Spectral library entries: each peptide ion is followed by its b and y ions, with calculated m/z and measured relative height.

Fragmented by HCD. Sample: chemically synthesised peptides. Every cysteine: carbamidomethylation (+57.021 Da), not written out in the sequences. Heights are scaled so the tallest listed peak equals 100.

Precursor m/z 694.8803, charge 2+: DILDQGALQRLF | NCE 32
picco 166.086 int. 9 y1
picco 229.118 int. 83 b2
picco 279.170 int. 6 y2
picco 342.202 int. 13 b3
picco 435.271 int. 23 y3
picco 457.229 int. 10 b4
picco 466.769 int. 2 y8 2+
picco 563.330 int. 31 y4
picco 580.825 int. 2 y10 2+
picco 642.309 int. 4 b6
picco 676.414 int. 39 y5
picco 713.346 int. 4 b7
picco 747.451 int. 21 y6
picco 804.473 int. 100 y7
picco 932.531 int. 51 y8
picco 1047.558 int. 69 y9
picco 1110.590 int. 6 b10
picco 1160.642 int. 30 y10

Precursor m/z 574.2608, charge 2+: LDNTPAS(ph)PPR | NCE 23
picco 175.119 int. 4 y1
picco 229.118 int. 13 b2
picco 272.172 int. 3 y2
picco 343.161 int. 14 b3
picco 352.660 int. 11 y6 2+
picco 369.224 int. 22 y3
picco 444.209 int. 39 b4
picco 460.205 int. 10 y8 2+
picco 536.223 int. 4 y4
picco 704.313 int. 100 y6
picco 805.360 int. 13 y7
picco 919.403 int. 8 y8
picco 1034.430 int. 5 y9

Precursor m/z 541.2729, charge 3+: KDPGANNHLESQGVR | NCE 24
picco 244.129 int. 14 b2
picco 417.696 int. 8 b8 2+
picco 463.246 int. 1 y8 2+
picco 474.238 int. 7 b9 2+
picco 538.760 int. 5 b10 2+
picco 546.299 int. 5 y5
picco 612.808 int. 1 y11 2+
picco 641.318 int. 4 y12 2+
picco 675.342 int. 10 y6
picco 689.845 int. 100 y13 2+
picco 697.326 int. 3 b7
picco 724.350 int. 2 b14 2+
picco 747.358 int. 28 y14 2+
picco 788.426 int. 5 y7
picco 834.385 int. 1 b8

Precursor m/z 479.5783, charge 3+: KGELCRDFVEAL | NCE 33
picco 132.102 int. 100 y1
picco 186.124 int. 3 b2
picco 203.139 int. 36 y2
picco 315.166 int. 4 b3
picco 428.250 int. 2 b4
picco 430.208 int. 23 b7 2+
picco 503.742 int. 46 b8 2+
picco 553.277 int. 55 b9 2+
picco 588.281 int. 1 b5
picco 617.798 int. 70 b10 2+
picco 653.316 int. 24 b11 2+
picco 859.409 int. 4 b7
picco 1006.477 int. 4 b8
picco 1105.546 int. 2 b9